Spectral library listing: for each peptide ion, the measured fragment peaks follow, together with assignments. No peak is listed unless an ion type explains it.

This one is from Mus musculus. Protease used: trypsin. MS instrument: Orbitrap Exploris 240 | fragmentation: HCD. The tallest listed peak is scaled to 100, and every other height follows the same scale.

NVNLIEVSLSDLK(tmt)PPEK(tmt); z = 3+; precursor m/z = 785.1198
186.121	27	a2
200.136	11	NL-28 internal
214.115	26	b2
228.131	10	NL internal
230.166	33	whole tag
243.130	4	IE internal
310.146	3	b3-18
311.130	4	b3-17
328.156	26	b3
341.213	6	NLI internal
350.210	4	y4^2
376.270	12	y1
441.239	13	b4
471.342	5	LK(tmt) internal
505.309	3	y2
528.836	5	y5^2
585.377	16	y6^2
602.362	20	y3
642.889	4	y7^2
673.397	7	SDLK(tmt) internal
686.405	8	y8^2
699.411	100	y4
742.946	5	y9^2
835.994	9	y11^2
891.508	4	y12-18^2
900.514	12	y12^2
957.057	6	y13^2
1056.665	5	y5
1371.803	3	y8
Confidence: 0.99